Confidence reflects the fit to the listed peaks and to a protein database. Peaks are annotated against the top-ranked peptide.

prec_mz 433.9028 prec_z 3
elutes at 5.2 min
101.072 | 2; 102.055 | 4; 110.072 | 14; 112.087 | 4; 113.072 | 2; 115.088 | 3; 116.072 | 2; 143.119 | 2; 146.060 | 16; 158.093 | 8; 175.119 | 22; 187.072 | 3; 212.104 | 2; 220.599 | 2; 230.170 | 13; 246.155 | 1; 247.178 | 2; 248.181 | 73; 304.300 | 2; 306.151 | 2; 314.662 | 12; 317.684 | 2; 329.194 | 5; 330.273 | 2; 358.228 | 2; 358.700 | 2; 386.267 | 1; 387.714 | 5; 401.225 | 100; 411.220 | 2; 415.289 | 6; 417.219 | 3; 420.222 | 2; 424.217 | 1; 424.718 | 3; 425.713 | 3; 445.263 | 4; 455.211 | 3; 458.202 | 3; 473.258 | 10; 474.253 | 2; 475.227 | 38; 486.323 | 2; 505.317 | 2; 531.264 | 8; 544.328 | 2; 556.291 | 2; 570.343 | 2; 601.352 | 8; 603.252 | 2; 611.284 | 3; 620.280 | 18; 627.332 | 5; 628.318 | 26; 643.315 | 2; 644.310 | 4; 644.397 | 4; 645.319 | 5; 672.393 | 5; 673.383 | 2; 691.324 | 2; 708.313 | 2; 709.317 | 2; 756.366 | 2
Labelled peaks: y1 (175.119), y3 (417.219), y4 (531.264), y5 (628.318), y5^2+ (314.662), y7 (756.366), b2 (415.289), b3 (544.328), b4 (601.352), b5 (672.393), y1-NH3 (158.093), y5-NH3 (611.284), y5-NH3^2+ (306.151), a1 (330.273), a5 (644.397), immonium Q (101.072), immonium E (102.055), immonium R-NH3 (112.087), tag ion (230.170)
Rank 1: K[+229.1629]GEGAPNQNR
Confidence in the match: 80%
Close rivals: none
Observed mass: 1298.687 Da

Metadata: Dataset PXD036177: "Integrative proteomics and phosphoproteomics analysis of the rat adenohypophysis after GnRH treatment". Taxonomy: Rattus norvegicus. The sample: material: adenohypophysis; multiplexed conditions: negative control and GnRH (gonadorelin) treated. Digestion enzyme: trypsin. Fragmentation by HCD; spectra measured on Q Exactive HF.